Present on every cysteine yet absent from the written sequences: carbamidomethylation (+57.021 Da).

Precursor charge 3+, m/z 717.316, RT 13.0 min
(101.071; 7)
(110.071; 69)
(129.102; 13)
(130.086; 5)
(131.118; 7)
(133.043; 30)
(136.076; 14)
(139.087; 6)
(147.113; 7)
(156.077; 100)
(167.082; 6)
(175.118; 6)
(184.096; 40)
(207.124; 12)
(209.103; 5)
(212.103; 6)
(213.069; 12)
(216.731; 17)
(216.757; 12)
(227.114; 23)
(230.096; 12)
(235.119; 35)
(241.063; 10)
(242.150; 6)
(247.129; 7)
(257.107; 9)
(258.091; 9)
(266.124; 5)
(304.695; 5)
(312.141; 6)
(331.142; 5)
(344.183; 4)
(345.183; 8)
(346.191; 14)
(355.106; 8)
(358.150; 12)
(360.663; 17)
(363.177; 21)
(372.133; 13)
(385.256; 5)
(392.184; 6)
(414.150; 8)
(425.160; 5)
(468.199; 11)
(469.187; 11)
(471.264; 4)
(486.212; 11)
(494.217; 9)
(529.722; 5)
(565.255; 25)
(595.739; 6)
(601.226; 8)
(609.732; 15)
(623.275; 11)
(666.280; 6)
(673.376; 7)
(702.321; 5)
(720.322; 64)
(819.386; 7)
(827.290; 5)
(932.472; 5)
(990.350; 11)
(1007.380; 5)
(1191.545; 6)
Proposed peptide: CPNCGTHYK(+100.02)LVPHQMAH
Probability correct: 99%
Modified residues: succinylation on K9
Formula: C91H136N28O27S3
Theoretical neutral mass: 2148.9292 Da
Matched intensity: 71%
Assignments: {"Q immonium": 101.071, "H immonium": 110.071, "a1": 133.043, "Y immonium": 136.076, "y1": 156.077, "PH-CO internal": 207.124, "y2-H2O": 209.103, "PN internal": 212.103, "y2": 227.114, "a2": 230.096, "PH internal": 235.119, "b2": 258.091, "HQ internal": 266.124, "y5(2+)": 312.141, "QMA internal": 331.142, "b3-NH3": 355.106, "y3": 358.150, "y6(2+)": 360.663, "PHQ internal": 363.177, "b3": 372.133, "b7(2+)": 414.150, "y4-H2O": 468.199, "y4-NH3": 469.187, "y4": 486.212, "PHQM internal": 494.217, "PHQMA internal": 565.255, "b9-NH3(2+)": 601.226, "b9(2+)": 609.732, "y5": 623.275, "b10(2+)": 666.280, "y6": 720.322, "y7": 819.386, "b7": 827.290, "y8": 932.472, "b8": 990.350}

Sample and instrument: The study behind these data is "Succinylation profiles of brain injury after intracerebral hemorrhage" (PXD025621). This one is from Mus musculus. The study asks how lysine succinylation of brain proteins changes after intracerebral hemorrhage in mice. Hemorrhage was induced by collagenase injection into the left striatum, with saline-injected sham controls. Brain tissue was taken 3 days later for label-free quantitative succinylproteomics, with three biological replicates per group. Sample conditions: strain: C57BL/6; material: brain tissue; treatment: sham (saline injection); time: 3 days after surgery; extract: succinyllysine-enriched peptides. The digesting enzyme was trypsin. Instrument and fragmentation method: Q Exactive HF, HCD.